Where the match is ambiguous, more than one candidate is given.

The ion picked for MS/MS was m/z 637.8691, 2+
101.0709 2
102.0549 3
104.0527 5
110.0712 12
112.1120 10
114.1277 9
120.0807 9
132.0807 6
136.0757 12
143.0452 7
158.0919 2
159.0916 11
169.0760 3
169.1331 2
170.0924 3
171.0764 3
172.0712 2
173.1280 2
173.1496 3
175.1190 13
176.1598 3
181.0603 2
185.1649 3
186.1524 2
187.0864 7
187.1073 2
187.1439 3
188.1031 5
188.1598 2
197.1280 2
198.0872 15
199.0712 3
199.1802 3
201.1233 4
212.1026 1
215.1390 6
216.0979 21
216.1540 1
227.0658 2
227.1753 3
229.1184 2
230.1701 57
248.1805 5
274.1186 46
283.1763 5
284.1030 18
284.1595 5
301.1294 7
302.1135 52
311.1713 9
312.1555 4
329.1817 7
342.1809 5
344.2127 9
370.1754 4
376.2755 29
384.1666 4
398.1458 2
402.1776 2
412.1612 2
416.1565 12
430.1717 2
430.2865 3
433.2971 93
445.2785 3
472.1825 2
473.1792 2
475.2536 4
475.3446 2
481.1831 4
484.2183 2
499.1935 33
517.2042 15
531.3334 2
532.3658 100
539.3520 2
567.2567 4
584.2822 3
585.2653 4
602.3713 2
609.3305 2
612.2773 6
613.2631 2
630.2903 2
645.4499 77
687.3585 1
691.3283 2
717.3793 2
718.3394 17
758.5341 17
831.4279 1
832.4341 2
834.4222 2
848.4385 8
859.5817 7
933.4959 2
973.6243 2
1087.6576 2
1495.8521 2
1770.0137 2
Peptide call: DWNTLIVGK(+229.16) 0.99
Modifications: a TMT 6/10/11-plex tag on K9
Mass error: +0.3 ppm
Explained intensity: 71%
Backbone bonds with an ion: 7 of 8
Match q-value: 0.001
Source protein: Protein arginine N-methyltransferase 5 (PRMT5, O14744)
Protein positions: 77-85
Species: Homo sapiens
Precursor neutral mass: 1273.724 Da
Order not fixed by the main ion series: D1-W2
What each peak is: 159.0916 = immonium W; 187.1439 = internal TL-CO; 188.1031 = internal NT-CO; 197.1280 = internal TL-H2O; 198.0872 = internal NT-H2O; 199.1802 = internal LI-CO; 215.1390 = internal TL; 216.0979 = internal NT; 227.1753 = internal LI; 230.1701 = whole tag; 274.1186 = a2; 284.1030 = b2-H2O; 301.1294 = internal WN; 302.1135 = b2; 311.1713 = internal NTL-H2O; 329.1817 = internal NTL; 376.2755 = y1; 384.1666 = internal WNT-H2O; 398.1458 = b3-H2O; 402.1776 = internal WNT; 416.1565 = b3; 433.2971 = y2; 499.1935 = b4-H2O; 517.2042 = b4; 532.3658 = y3; 612.2773 = b5-H2O; 613.2631 = b5-NH3; 630.2903 = b5; 645.4499 = y4; 758.5341 = y5; 859.5817 = y6; 973.6243 = y7

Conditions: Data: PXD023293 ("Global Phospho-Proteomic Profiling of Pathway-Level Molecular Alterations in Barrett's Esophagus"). The sample originates from Homo sapiens. Recorded for this sample: material: esophageal biopsy; multiplexed: Barrett's esophagus, paired adjacent normal and non-Barrett's control biopsies. Peptides were produced with trypsin as the protease. The mass spectrometer was Q Exactive HF-X. Fragment m/z values are singly charged equivalents where a charge could be assigned, and as recorded otherwise.